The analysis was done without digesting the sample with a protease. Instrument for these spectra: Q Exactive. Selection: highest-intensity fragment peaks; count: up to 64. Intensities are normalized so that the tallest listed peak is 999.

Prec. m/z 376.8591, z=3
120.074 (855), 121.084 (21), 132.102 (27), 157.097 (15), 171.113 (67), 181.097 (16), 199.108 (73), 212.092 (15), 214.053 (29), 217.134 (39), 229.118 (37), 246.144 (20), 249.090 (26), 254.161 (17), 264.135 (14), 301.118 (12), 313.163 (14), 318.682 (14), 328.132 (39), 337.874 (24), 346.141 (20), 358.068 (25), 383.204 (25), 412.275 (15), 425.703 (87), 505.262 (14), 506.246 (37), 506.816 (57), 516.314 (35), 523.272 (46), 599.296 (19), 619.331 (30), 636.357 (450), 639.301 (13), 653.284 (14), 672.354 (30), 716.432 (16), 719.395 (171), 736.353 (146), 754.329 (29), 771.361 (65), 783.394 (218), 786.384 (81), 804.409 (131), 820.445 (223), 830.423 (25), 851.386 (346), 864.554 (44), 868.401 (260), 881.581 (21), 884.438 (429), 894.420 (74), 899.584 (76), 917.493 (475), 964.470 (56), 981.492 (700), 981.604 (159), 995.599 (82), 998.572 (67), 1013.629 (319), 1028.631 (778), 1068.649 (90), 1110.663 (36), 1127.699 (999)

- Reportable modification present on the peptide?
  Yes. Modification list: oxidation on M4.

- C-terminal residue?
  L/I, that is, leucine or isoleucine.

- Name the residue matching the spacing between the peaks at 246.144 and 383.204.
  Observed 137.060, residue mass 137.059, matched to histidine (H).

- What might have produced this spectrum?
  FPTM[+15.9949]PRHNL
Assignment confidence: very strong

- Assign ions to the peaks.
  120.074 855 ?
121.084 21 ?
132.102 27 y1
157.097 15 ?
171.113 67 ?
181.097 16 ?
199.108 73 ?
212.092 15 ?
214.053 29 ?
217.134 39 a2
229.118 37 y2-NH3
246.144 20 y2
249.090 26 ?
254.161 17 ?
264.135 14 ?
301.118 12 ?
313.163 14 ?
318.682 14 y5++
328.132 39 internal PTM[+15.9949]-H2O
337.874 24 ?
346.141 20 internal PTM[+15.9949]
358.068 25 ?
383.204 25 y3
412.275 15 ?
425.703 87 ?
505.262 14 internal PRHN
506.246 37 ?
506.816 57 ?
516.314 35 ?
523.272 46 ?
599.296 19 internal PTM[+15.9949]PR
619.331 30 y5-NH3
636.357 450 y5
639.301 13 ?
653.284 14 ?
672.354 30 ?
716.432 16 ?
719.395 171 y6-CH4SO
736.353 146 internal PTM[+15.9949]PRH
754.329 29 ?
771.361 65 ?
783.394 218 y6
786.384 81 ?
804.409 131 ?
820.445 223 y7-CH4SO
830.423 25 ?
851.386 346 ?
864.554 44 ?
868.401 260 ?
881.581 21 ?
884.438 429 y7
894.420 74 ?
899.584 76 ?
917.493 475 y8-CH4SO
964.470 56 y8-NH3
981.492 700 y8
981.604 159 ?
995.599 82 ?
998.572 67 ?
1013.629 319 ?
1028.631 778 ?
1068.649 90 ?
1110.663 36 ?
1127.699 999 ?

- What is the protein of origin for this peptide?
  Acyl-CoA 6-desaturase (FADS2, O95864), residues 388 to 396.

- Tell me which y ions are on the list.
  y1, y2, y3, y5, y6, y7 and y8.